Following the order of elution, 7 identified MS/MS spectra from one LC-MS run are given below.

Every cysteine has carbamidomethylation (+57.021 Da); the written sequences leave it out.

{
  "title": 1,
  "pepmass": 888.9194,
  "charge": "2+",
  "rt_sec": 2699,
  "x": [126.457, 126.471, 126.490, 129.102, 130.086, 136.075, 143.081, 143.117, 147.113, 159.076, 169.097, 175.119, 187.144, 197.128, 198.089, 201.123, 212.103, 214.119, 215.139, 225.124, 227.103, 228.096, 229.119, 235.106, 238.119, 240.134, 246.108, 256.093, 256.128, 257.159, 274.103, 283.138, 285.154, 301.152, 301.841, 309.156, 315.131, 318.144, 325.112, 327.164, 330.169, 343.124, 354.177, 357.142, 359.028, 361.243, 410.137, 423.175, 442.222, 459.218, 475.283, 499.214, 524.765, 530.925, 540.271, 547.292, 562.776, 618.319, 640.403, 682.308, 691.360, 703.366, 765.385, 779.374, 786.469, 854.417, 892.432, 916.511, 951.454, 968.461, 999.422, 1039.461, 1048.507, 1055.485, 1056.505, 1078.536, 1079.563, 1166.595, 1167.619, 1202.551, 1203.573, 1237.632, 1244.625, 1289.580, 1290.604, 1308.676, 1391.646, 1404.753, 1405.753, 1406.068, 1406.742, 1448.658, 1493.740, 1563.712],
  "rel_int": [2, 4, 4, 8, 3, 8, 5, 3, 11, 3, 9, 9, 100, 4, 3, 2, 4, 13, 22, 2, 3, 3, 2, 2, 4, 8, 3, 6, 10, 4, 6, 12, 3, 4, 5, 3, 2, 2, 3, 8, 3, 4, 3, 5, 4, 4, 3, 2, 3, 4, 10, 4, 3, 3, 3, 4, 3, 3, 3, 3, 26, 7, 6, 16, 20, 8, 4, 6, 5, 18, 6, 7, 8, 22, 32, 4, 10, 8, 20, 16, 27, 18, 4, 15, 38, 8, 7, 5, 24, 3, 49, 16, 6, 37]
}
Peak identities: {"129.102": "y1-H2O", "130.086": "y1-NH3", "136.075": "imm. Y", "147.113": "y1", "187.144": "a2", "197.128": "b2-H2O", "215.139": "b2", "228.096": "internal-GTS-H2O", "246.108": "internal-GTS", "256.093": "internal-DGT-H2O", "274.103": "internal-DGT", "330.169": "b3", "361.243": "y3", "475.283": "y4", "691.360": "y6", "854.417": "y7", "951.454": "y8-NH3", "968.461": "y8", "1055.485": "y9", "1202.551": "y10", "1289.580": "y11"}
Possible identities:
* TIDGTSFSNYSENTIK	almost certain

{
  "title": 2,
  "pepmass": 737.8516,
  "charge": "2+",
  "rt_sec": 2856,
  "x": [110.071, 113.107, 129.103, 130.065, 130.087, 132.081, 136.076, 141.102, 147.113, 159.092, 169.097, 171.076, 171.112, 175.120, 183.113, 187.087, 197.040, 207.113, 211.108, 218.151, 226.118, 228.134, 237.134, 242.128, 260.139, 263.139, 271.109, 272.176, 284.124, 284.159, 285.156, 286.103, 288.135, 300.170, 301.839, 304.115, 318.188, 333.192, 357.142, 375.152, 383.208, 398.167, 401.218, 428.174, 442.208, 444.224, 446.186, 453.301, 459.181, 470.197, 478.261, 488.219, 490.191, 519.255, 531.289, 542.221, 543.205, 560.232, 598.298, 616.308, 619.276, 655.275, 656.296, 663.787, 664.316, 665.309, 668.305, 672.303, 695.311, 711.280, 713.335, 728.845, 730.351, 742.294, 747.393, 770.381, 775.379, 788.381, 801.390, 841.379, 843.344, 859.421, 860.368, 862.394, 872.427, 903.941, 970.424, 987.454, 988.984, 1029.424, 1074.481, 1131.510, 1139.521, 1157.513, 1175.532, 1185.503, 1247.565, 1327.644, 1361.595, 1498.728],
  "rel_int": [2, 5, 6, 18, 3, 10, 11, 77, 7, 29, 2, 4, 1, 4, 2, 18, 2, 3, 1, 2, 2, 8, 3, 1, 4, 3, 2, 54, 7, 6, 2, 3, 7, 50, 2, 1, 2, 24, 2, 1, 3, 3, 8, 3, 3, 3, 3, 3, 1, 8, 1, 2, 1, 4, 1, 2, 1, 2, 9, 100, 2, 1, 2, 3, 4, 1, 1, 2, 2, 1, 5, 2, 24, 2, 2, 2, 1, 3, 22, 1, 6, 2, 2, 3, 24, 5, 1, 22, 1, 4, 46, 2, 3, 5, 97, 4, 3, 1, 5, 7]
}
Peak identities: {"129.103": "y1-H2O", "130.087": "y1-NH3", "147.113": "y1", "159.092": "imm. W", "260.139": "internal-WT-CO", "272.176": "a2", "284.124": "internal-PGE", "286.103": "internal-TSD-H2O", "288.135": "internal-WT", "300.170": "b2", "304.115": "internal-TSD", "333.192": "y2", "375.152": "internal-TSDA", "383.208": "b3-H2O", "398.167": "internal-NPGE", "401.218": "b3", "444.224": "y3-H2O", "490.191": "internal-WTSD", "519.255": "y4", "598.298": "y5-H2O", "616.308": "y5", "672.303": "y12-H2O(2+)", "728.845": "precursor-H2O(2+)", "730.351": "y6", "801.390": "y7", "841.379": "b8-H2O", "872.427": "y8", "970.424": "y9-NH3", "987.454": "y9", "1074.481": "y10", "1157.513": "y11-H2O", "1175.532": "y11"}
Possible identities:
* IWTSDAANPGEWK	almost certain

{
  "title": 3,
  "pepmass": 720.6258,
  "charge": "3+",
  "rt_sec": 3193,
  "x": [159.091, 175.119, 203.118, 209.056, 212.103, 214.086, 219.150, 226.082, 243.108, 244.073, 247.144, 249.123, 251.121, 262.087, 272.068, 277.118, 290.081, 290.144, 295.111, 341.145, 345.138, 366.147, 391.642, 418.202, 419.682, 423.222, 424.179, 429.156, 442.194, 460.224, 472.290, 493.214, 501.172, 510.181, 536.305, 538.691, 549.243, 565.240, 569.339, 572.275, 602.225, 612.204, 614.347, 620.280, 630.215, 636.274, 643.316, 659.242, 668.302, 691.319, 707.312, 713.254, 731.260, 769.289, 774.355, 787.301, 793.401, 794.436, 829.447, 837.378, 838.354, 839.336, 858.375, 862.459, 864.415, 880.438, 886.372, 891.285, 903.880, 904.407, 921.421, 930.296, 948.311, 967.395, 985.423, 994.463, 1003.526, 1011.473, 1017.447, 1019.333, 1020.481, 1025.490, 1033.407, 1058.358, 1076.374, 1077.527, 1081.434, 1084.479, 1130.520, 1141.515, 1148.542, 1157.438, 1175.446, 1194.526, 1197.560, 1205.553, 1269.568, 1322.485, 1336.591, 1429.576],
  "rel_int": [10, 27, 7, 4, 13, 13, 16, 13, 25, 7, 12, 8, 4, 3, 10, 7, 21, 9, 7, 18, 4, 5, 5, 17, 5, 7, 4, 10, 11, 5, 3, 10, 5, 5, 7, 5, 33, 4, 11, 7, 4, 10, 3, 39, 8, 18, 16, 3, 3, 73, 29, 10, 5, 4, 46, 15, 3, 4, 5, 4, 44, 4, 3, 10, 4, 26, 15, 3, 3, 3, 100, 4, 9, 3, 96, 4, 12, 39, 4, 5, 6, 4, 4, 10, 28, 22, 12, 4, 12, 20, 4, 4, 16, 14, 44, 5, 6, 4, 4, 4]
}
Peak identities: {"175.119": "y1", "212.103": "internal-PN", "219.150": "internal-VF-CO", "247.144": "internal-VF", "262.087": "a2", "272.068": "b2-H2O", "290.081": "b2", "290.144": "y2", "295.111": "internal-FM[Oxidation]", "341.145": "internal-PNE", "345.138": "internal-NET", "366.147": "internal-FM[Oxidation]A", "418.202": "y3", "419.682": "y7(2+)", "442.194": "internal-PNET", "493.214": "y8(2+)", "501.172": "b4", "549.243": "y4", "602.225": "a5", "612.204": "b5-H2O", "620.280": "y5", "630.215": "b5", "659.242": "internal-PNETCG", "691.319": "y6", "713.254": "b6-H2O", "731.260": "b6", "774.355": "y7-CH4SO", "838.354": "y7", "891.285": "b7", "921.421": "y8-CH4SO", "930.296": "b8-H2O", "948.311": "b8", "967.395": "y8-H2O", "985.423": "y8", "1058.358": "b10-H2O", "1076.374": "b10", "1084.479": "y9", "1141.515": "y10", "1148.542": "y11-CH4SO", "1157.438": "b11-H2O", "1175.446": "b11", "1194.526": "y11-H2O", "1269.568": "y12", "1429.576": "y13"}
Possible identities:
* ECPNETCGAGVFM[Oxidation]AAMQDR	almost certain

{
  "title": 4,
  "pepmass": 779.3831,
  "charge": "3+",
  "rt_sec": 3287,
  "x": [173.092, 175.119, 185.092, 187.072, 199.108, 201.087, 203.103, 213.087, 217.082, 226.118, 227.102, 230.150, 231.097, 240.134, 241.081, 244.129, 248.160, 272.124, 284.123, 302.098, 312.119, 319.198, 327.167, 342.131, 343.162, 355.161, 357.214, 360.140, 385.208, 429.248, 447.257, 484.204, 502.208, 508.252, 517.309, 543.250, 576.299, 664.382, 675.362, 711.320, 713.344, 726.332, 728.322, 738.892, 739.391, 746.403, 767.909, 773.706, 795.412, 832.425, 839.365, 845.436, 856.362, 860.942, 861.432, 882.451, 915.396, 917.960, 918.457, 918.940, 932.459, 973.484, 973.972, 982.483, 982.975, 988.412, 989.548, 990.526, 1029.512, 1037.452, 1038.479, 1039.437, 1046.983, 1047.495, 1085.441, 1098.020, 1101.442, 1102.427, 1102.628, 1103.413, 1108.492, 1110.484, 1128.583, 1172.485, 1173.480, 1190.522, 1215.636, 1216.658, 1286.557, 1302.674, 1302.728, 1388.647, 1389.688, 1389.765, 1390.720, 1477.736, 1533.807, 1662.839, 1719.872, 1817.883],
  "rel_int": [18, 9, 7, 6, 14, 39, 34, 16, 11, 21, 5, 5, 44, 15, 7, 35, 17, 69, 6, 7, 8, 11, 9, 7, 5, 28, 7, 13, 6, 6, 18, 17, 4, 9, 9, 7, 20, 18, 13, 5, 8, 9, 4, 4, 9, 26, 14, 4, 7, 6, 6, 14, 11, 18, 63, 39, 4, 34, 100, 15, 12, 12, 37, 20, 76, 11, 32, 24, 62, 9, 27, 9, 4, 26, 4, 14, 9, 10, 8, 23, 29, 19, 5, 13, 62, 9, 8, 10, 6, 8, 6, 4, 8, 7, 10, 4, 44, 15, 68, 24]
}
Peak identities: {"217.082": "b2", "517.309": "y6", "664.382": "y7", "713.344": "b7", "773.706": "precursor-NH3(3+)", "795.412": "y8", "882.451": "y9", "1029.512": "y10", "1128.583": "y11", "1190.522": "b12-H2O", "1215.636": "y12", "1302.674": "y13", "1389.688": "y14"}
Possible identities:
* SEEKPAAFSSSSVFSMFGGGAKK	highly likely
Probably mixed in: AATEENGEGSSSLIKDAVEQATK (3+), giving b3 244.129, y2 248.160, y3 319.198, y4 447.257, y5 576.299, y7 746.403, y8 861.432, y12 1302.728, y13 1389.765, y15 1533.807, y17 1719.872

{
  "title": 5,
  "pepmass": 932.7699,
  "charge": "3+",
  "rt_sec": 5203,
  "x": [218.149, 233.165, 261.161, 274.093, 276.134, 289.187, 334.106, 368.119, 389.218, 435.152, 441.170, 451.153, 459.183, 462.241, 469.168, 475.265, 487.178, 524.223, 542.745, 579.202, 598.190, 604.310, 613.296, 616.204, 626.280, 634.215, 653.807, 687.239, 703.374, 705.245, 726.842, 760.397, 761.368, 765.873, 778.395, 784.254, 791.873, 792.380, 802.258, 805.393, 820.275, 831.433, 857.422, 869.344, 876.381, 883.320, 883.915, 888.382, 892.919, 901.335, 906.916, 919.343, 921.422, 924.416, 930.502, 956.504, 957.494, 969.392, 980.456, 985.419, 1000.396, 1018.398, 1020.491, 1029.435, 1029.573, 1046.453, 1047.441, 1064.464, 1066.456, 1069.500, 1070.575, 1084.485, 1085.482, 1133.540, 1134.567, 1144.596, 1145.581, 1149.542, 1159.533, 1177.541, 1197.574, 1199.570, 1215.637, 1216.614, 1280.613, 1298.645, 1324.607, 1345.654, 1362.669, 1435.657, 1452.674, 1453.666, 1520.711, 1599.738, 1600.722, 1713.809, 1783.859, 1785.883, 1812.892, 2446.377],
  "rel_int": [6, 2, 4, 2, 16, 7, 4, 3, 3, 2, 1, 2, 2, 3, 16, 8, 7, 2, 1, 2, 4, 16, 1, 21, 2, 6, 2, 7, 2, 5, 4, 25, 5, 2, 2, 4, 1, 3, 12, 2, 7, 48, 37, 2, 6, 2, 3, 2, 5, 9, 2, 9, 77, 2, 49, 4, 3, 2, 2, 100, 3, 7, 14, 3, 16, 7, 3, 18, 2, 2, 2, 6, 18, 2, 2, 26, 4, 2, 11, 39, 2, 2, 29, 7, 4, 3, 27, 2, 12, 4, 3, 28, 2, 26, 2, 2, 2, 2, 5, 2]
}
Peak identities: {"389.218": "internal-LFQ", "462.241": "b4", "524.223": "b10-NH3(2+)", "542.745": "y9(2+)", "653.807": "b12-H2O(2+)", "726.842": "b13(2+)", "761.368": "b7", "791.873": "b14-NH3(2+)", "876.381": "b8", "888.382": "y7", "921.422": "y8-CH4SO", "985.419": "y8", "1020.491": "y9-CH4SO", "1046.453": "b10-H2O", "1047.441": "b10-NH3", "1064.464": "b10", "1084.485": "y9", "1149.542": "a11", "1159.533": "b11-H2O", "1177.541": "b11", "1197.574": "y10", "1324.607": "b12", "1435.657": "b13-NH3", "1452.674": "b13", "1599.738": "b14"}
Possible identities:
* SAFRPSDDSTLFQFLVPSNM[Oxidation]M[Oxidation]FAR	highly likely

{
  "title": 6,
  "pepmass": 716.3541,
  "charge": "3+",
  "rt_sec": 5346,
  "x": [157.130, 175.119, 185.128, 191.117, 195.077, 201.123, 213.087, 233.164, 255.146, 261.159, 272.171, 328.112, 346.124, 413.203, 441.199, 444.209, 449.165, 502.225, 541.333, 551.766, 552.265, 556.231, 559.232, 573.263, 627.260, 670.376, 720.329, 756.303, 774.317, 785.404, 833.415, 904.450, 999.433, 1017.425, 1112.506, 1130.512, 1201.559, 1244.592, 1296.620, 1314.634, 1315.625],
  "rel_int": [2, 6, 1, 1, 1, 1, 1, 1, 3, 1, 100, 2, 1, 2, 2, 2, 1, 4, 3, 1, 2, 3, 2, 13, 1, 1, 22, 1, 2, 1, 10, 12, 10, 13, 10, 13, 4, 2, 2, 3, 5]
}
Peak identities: {"175.119": "y1", "185.128": "internal-IA", "213.087": "b2-H2O", "233.164": "internal-LF-CO", "255.146": "y2-NH3", "261.159": "internal-LF", "272.171": "y2", "328.112": "b3-H2O", "346.124": "b3", "441.199": "b4-H2O", "444.209": "internal-DAEK", "449.165": "internal-FADD", "502.225": "y4", "573.263": "y5", "627.260": "b6-H2O", "720.329": "y6", "756.303": "b7-H2O", "774.317": "b7", "833.415": "y7", "904.450": "y8", "999.433": "b9-H2O", "1112.506": "b10-H2O", "1130.512": "b10", "1296.620": "b12-H2O", "1314.634": "b12"}
Possible identities:
* ETDLDAEKDIIALFADDPR	almost certain

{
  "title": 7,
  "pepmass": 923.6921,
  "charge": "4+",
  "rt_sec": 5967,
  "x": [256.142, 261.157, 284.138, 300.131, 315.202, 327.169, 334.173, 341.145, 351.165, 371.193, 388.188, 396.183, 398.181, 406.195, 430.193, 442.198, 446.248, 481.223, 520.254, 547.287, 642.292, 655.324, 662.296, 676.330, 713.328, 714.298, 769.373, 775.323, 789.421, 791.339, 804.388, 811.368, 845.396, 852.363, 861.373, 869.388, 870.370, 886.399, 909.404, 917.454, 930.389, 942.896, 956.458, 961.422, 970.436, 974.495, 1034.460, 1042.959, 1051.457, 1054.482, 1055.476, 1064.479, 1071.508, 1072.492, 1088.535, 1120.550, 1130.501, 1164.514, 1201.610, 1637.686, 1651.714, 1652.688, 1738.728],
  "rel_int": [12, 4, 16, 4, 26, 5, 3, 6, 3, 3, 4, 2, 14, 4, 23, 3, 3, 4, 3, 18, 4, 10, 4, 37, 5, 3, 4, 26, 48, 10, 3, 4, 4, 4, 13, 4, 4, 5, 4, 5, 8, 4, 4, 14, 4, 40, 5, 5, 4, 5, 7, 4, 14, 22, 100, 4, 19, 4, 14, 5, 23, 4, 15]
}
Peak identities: {"256.142": "internal-PW-CO", "261.157": "internal-FL", "284.138": "internal-PW", "300.131": "internal-NGQ", "315.202": "y3", "371.193": "internal-QLE", "388.188": "b3-H2O", "398.181": "internal-PWN", "406.195": "b3", "547.287": "y5", "676.330": "y6", "789.421": "y7", "886.399": "b7-H2O", "974.495": "y9", "1071.508": "y10-NH3", "1088.535": "y10", "1201.610": "y11"}
Possible identities:
* EIYPWNTYEPDRFSEESLSFLNGQLETMAPK	highly likely

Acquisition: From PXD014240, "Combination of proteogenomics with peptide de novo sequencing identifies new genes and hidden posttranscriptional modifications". The sample was sourced from Sordaria macrospora. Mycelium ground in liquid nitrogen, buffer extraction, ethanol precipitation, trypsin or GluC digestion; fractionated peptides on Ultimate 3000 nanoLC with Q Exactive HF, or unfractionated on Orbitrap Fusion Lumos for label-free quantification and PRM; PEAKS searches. The sample: strain: R19027 (wild type); genotype: wild type; genome: PRJNA391581; material: mycelium; time: 7 days; medium: BMM liquid medium; method: trypsin digestion, pH 8. Peptides were generated by digestion with trypsin.